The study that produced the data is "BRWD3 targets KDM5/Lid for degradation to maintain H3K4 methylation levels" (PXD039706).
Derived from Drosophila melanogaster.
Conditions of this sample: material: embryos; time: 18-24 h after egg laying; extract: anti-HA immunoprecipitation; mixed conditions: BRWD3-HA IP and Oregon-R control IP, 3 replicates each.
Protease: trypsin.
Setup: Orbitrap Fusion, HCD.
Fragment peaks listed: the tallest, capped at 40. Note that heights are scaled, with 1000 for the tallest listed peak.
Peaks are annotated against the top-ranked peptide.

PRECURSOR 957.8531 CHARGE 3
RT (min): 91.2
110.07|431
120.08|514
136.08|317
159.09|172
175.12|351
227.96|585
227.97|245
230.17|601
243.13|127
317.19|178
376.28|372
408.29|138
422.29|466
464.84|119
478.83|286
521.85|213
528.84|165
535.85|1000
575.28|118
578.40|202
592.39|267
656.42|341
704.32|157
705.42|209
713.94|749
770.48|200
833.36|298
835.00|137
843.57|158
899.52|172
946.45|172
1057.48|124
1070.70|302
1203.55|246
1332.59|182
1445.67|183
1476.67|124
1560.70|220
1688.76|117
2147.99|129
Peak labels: {"y1": 175.12, "y3": 317.19, "y5": 575.28, "y6": 704.32, "y7": 833.36, "y8": 946.45, "y10": 1203.55, "y11": 1332.59, "y12": 1445.67, "y13": 1560.70, "y14": 1688.76, "b3": 843.57, "b3++": 422.29, "b4++": 478.83, "b5": 1070.70, "b5++": 535.85, "b6++": 592.39, "b7++": 656.42, "b8++": 713.94, "b9++": 770.48, "b10++": 835.00, "b11++": 899.52, "y9-NH3": 1057.48, "b8-NH3++": 705.42, "int. LE": 243.13, "tag ion": 230.17}
Call: [TMT6plex]-K[TMT6plex]LE[Methyl]LNIQDLEEQLEEEEAAR (fairly confident)
Mods: a TMT 6/10/11-plex tag on the N-terminus, a TMT 6/10/11-plex tag on K1 and methylation on E3 | Chemical formula: C118[13C]8H209N29[15N]2O44 | Bonds covered: 15 of 19 | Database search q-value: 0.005 | Neutral mass: 2870.537 Da